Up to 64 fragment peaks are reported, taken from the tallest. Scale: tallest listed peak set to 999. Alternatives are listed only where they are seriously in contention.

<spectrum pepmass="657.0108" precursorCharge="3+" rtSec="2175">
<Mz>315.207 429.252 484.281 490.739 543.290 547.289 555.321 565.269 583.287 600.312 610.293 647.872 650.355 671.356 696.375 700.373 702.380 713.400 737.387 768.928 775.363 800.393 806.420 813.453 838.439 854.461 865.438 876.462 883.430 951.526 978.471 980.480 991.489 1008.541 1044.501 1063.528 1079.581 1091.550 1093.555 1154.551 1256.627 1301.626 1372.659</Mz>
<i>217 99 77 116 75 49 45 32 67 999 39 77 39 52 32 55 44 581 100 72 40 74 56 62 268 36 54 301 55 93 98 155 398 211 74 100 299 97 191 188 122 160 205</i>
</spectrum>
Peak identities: y6 (600.31) | y7 (713.40) | y9 (991.49) | y8 (876.46) | y3 (315.21) | y12 (1372.66) | b9 (1093.56) | y10 (1154.55) | y11 (1301.63) | b10 (1256.63) | y4 (429.25) | b4 (484.28) | y5 (543.29) | y6-NH3 (583.29) | b9²⁺ (547.29) | y7-NH3 (696.38)
Candidate: IP(+15.99)EKLAFYDYIGNNPAK, probability 60%

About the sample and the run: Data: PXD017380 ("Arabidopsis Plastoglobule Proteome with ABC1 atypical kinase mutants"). Origin (species): Arabidopsis thaliana. Experimental condition: strain: Col-0; time: 2.5 weeks growth; medium: soil, 16 hour photoperiod. Digestion: trypsin. What were the spectra measured on? Q Exactive.